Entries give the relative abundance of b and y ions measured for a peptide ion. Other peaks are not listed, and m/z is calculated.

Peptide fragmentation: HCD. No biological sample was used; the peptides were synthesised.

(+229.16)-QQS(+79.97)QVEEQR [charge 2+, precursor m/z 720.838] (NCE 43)
175.119 68 y1
303.178 100 y2
358.229 70 b1
432.220 41 y3
486.287 31 b2
561.263 13 y4
660.331 16 y5
788.390 9 y6

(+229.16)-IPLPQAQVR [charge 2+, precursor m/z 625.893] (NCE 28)
175.119 5 y1
343.254 100 b1
349.701 2 y6(2+)
454.769 2 y8(2+)
553.391 8 b3
698.394 7 y6
778.502 2 b5
849.540 1 b6
908.531 79 y8
977.598 1 b7
1076.667 2 b8

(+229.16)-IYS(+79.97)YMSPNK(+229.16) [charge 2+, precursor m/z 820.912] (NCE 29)
343.254 100 b1
376.276 35 y1
490.319 5 y2
506.318 45 b2
587.371 87 y3
674.403 61 y4
805.444 32 y5
967.420 11 b5
968.507 43 y6
1135.506 7 y7
1298.569 5 y8

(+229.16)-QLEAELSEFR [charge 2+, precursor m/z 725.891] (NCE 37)
175.119 54 y1
322.187 100 y2
358.229 67 b1
426.217 1 y7(2+)
451.230 4 y3
471.313 24 b2
538.262 8 y4
600.355 45 b3
651.346 31 y5
671.393 35 b4
780.389 7 y6
800.435 73 b5
851.426 30 y7
913.519 23 b6
980.468 18 y8
1000.551 16 b7
1093.552 32 y9
1129.594 14 b8